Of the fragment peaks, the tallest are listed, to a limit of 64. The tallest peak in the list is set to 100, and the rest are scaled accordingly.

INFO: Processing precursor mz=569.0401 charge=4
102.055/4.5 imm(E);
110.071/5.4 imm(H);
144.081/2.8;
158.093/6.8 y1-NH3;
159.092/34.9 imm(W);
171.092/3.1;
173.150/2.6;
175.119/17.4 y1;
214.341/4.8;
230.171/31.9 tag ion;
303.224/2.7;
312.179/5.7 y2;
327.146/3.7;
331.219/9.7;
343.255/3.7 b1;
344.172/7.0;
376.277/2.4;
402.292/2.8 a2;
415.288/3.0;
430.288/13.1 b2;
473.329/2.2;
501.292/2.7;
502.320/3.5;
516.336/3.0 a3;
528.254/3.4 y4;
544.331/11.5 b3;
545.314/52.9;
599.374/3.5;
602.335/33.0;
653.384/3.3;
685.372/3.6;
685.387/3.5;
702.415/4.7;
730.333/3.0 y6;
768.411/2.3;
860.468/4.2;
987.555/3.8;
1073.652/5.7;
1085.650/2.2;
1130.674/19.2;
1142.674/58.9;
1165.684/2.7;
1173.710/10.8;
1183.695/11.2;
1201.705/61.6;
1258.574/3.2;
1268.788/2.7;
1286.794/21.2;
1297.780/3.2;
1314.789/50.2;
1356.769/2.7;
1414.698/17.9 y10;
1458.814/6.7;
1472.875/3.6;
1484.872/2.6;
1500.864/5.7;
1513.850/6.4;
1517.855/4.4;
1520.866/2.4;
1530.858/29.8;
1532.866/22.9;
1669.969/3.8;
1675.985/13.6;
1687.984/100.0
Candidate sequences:
- [TMT6plex]-LSNWEPK[TMT6plex]DDAMSEHR (0.99)
Calculated monoisotopic mass: 2272.1312 Da | Precursor mass error: +0.0 ppm | Intensity explained: 21% | From protein: Baculoviral IAP repeat-containing protein 2 (BIRC2, Q13490) | Stretches of unproven order: W4-E5, P6-D9, A10-M11, S12-E13

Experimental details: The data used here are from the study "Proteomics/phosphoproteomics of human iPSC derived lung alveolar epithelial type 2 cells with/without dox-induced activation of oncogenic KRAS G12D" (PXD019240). The specimen is from Homo sapiens. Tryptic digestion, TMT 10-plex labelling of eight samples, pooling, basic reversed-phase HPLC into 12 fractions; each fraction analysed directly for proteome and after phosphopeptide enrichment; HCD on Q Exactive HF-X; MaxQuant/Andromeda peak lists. The sample: strain: iPSC line with NKX2-1 GFP and SFTPC tdTomato reporters; material: iPSC-derived alveolar epithelial type 2 cells; genotype: doxycycline-inducible KRAS G12D in AAVS1; extract: whole proteome; tmt mix: doxycycline vs vehicle. The protease here was trypsin. Analysis was carried out on Q Exactive HF-X. Note that fragments of known charge are reported as if singly charged.